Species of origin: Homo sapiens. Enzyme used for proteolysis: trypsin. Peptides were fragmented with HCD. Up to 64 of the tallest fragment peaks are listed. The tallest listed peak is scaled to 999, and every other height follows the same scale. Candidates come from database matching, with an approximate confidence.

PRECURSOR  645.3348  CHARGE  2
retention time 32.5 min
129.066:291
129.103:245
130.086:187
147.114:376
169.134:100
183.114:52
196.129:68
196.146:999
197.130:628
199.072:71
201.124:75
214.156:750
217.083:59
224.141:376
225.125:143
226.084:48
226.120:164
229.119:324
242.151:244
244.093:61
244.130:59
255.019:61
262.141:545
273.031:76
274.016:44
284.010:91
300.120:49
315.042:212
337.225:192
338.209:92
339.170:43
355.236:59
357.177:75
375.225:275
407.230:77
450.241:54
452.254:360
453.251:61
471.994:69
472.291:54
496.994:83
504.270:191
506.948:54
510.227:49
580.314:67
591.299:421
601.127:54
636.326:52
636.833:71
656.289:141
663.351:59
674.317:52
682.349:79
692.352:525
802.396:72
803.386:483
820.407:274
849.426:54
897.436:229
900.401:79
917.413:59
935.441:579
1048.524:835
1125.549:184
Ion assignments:
  129.103 y(1)-H2O
  130.086 y(1)-NH3
  147.114 y(1)
  199.072 internal SE-H2O
  201.124 internal LD-CO
  214.156 a(2)
  217.083 internal SE
  224.141 b(2)-H2O
  225.125 b(2)-NH3
  229.119 internal LD
  242.151 b(2)
  244.093 internal DQ
  244.130 y(2)-H2O
  262.141 y(2)
  337.225 b(3)-H2O
  338.209 b(3)-NH3
  355.236 b(3)
  357.177 internal LDQ
  375.225 y(3)
  452.254 b(4)-H2O
  504.270 y(4)
  580.314 b(5)-H2O
  591.299 y(5)
  636.326 precursor-H2O++
  636.833 precursor-H2O++ iso1
  682.349 b(6)-NH3
  692.352 y(6)
  802.396 y(7)-H2O
  803.386 y(7)-NH3
  820.407 y(7)
  897.436 b(8)-H2O
  935.441 y(8)
  1048.524 y(9)
  1125.549 b(10)-H2O
Interpretation: QILDQTSEIN[Deamidated]K
P(correct): 0.99
Not ruled out: nothing close
Mods: deamidation on N10 | Chemical formula: C54H92N14O22 | Monoisotopic mass: 1288.6511 Da | Error: +3.1 ppm | Intensity explained: 69% | Bonds covered: 9 of 10 | From protein: Angiopoietin-2 (ANGPT2, O15123) | Residues: 173-183 | Species: Homo sapiens | Order not fixed by the main ion series: Q1-I2